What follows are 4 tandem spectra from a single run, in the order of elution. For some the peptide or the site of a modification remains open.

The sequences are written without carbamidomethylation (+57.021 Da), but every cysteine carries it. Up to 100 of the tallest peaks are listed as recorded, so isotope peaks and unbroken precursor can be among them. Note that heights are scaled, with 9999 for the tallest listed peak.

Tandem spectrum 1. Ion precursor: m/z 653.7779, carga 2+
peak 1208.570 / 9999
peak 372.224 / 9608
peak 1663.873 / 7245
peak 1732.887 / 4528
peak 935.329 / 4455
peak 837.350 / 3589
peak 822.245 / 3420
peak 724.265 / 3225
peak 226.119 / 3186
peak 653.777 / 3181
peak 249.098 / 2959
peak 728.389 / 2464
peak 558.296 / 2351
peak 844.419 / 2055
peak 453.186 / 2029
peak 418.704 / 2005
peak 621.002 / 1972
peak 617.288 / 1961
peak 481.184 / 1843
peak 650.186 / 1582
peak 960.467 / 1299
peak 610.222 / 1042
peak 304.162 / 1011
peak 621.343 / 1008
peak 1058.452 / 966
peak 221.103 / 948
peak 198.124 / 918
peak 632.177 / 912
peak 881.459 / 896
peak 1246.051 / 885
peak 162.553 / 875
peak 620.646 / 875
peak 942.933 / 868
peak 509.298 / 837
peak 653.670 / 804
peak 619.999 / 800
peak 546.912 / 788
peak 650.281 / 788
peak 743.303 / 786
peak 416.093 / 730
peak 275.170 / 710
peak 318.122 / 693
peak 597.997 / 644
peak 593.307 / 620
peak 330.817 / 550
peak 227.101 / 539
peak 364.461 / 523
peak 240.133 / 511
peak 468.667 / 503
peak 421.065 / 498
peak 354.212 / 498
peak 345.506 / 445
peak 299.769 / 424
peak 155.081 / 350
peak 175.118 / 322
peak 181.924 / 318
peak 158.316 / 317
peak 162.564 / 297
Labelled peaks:
y2	275.170
y3	372.224
y6	728.389
y8	1058.452
b2	249.098
b3	416.093
b6	822.245
b7	935.329
y3-H2O	354.212
y8-H3PO4	960.467
b3-H3PO4	318.122
b4-H3PO4	481.184
b5-H3PO4	610.222
b6-H3PO4	724.265
b7-H3PO4	837.350
a2	221.103
precursor^2	653.777
Candidates: {"(pyro)-QHS(ph)YENLPQK": 0.99}
Modifications: cyclisation to pyroglutamate on the N-terminus and phosphorylation on S3
Formula: C54H80N15O21P
Cleavages seen: 6 of 9
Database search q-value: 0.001
Neutral mass: 1305.541 Da

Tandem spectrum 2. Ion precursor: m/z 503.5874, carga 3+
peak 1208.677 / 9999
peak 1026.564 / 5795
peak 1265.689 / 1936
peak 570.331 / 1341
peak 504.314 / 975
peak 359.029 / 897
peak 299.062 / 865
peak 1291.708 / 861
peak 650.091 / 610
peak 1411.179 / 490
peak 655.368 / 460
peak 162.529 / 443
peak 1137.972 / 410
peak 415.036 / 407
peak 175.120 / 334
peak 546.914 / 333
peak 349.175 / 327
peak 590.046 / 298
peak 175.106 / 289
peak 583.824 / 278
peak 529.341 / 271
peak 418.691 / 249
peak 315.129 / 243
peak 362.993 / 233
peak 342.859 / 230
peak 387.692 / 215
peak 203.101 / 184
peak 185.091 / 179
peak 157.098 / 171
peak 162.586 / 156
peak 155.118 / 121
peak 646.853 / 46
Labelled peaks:
y1	175.120
y4	529.341
y8	1026.564
y9^2	570.331
b2	203.101
y10-H3PO4	1208.677
y11-H3PO4^2	655.368
b2-H2O	185.091
a2	175.106
Candidates: {"TTS(ph)LPERDILQR": 0.90, "TT(ph)SLPERDILQR": 0.05}
The site of the modification is ambiguous.
Modifications: phosphorylation on S3
Formula: C60H106N19O24P
Cleavages seen: 5 of 11
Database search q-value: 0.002
Neutral mass: 1507.740 Da

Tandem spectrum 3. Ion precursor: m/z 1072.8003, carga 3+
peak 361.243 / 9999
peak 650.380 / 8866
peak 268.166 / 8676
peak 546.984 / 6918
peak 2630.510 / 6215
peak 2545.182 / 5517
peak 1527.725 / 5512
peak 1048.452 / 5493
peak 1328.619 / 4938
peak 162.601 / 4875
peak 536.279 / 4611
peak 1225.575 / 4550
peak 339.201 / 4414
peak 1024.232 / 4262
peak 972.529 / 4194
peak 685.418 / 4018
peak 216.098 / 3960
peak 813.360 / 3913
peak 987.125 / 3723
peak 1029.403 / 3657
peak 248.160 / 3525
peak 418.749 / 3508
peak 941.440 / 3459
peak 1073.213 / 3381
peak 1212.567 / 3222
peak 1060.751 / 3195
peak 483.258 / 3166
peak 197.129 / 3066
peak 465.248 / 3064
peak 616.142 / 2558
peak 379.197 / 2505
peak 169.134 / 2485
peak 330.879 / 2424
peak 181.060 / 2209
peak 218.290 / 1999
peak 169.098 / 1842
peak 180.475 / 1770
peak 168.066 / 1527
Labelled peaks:
y2	248.160
y3	361.243
y7	685.418
y10	972.529
b2	216.098
b5	483.258
y14-H3PO4	1328.619
b5-H2O	465.248
b6-H2O	536.279
int. PVA	268.166
int. PVAA	339.201
Candidates: {"SQPVAAPAVTGSDETT(ph)PTGS(ph)DDGTEGGPILTK": 0.25, "SQPVAAPAVTGS(ph)DETTPTGS(ph)DDGTEGGPILTK": 0.10, "SQPVAAPAVTGSDET(ph)TPTGS(ph)DDGTEGGPILTK": 0.05, "SQPVAAPAVT(ph)GSDETTPTGS(ph)DDGTEGGPILTK": 0.05}
The site of the modification is ambiguous.
Neutral mass: 3215.379 Da

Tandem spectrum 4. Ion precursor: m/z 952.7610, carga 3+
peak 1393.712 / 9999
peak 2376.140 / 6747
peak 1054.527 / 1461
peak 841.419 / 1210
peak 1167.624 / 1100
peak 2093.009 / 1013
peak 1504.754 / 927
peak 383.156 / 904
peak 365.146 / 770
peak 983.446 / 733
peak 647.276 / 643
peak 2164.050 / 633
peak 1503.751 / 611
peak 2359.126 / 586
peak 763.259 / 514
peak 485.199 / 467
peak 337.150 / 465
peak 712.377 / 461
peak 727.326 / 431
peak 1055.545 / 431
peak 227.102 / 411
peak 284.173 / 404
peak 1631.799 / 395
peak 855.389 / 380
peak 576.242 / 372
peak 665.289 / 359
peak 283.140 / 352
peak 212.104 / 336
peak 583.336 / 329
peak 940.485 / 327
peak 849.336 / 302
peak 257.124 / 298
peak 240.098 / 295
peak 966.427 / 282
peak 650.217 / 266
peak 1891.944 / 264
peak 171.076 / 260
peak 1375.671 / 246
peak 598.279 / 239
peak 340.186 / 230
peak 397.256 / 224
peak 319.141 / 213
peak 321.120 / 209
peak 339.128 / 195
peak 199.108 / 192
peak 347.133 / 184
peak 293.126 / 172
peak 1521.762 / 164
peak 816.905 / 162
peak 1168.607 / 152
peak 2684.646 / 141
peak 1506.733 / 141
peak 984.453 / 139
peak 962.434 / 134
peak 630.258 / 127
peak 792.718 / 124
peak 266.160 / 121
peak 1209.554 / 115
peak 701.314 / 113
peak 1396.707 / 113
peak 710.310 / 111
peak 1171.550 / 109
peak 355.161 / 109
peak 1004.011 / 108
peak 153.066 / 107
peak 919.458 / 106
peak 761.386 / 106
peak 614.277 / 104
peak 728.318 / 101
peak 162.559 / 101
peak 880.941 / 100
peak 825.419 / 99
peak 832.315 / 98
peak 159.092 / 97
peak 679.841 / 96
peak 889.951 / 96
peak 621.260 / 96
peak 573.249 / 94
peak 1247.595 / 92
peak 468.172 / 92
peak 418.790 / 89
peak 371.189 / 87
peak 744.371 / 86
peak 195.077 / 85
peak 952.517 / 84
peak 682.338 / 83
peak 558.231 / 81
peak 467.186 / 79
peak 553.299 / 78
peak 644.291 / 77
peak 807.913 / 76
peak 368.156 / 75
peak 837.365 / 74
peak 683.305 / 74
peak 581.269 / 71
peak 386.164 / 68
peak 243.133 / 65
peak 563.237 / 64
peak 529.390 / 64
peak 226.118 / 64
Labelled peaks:
y2	284.173
y3	397.256
y4	583.336
y5	712.377
y6	841.419
y7	940.485
y8	1054.527
y9	1167.624
y11	1393.712
y12	1521.762
y12^2	761.386
y13^2	825.419
y14^2	889.951
y15	1891.944
y20	2376.140
b7	763.259
y2-H2O	266.160
y12-H2O	1503.751
y12-NH3	1504.754
y13-H2O	1631.799
y13-NH3^2	816.905
y14-H2O^2	880.941
y20-NH3	2359.126
b2-H2O	195.077
b4-H3PO4	383.156
b7-H3PO4	665.289
int. PE-CO	199.108
int. PN	212.104
int. QP	226.118
int. PE	227.102
int. LE	243.133
int. QQ	257.124
int. PNA	283.140
int. QPE-H2O	337.150
int. PEI	340.186
int. QPE	355.161
int. EQQ-H2O	368.156
int. LEQ	371.189
int. EQQ	386.164
int. PNASD	485.199
int. PEINV	553.299
int. PNASDL	598.279
int. PEINVE	682.338
immonium W	159.092
Candidates: {"(pyro)-QTST(ph)PNASDLEQQPEINVEEWLHK": 0.45, "(pyro)-QT(ph)STPNASDLEQQPEINVEEWLHK": 0.30, "(pyro)-QTS(ph)TPNASDLEQQPEINVEEWLHK": 0.25}
The site of the modification is ambiguous.
Neutral mass: 2855.261 Da

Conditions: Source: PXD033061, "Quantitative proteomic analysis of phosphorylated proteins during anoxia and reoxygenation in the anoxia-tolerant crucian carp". Organism: Carassius carassius. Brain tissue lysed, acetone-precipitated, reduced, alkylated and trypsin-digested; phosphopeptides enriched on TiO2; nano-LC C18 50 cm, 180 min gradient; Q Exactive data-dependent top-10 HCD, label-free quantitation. Recorded for this sample: material: brain; extract: phosphopeptides (TiO2 enrichment). For digestion, trypsin was used. Data acquired on Q Exactive.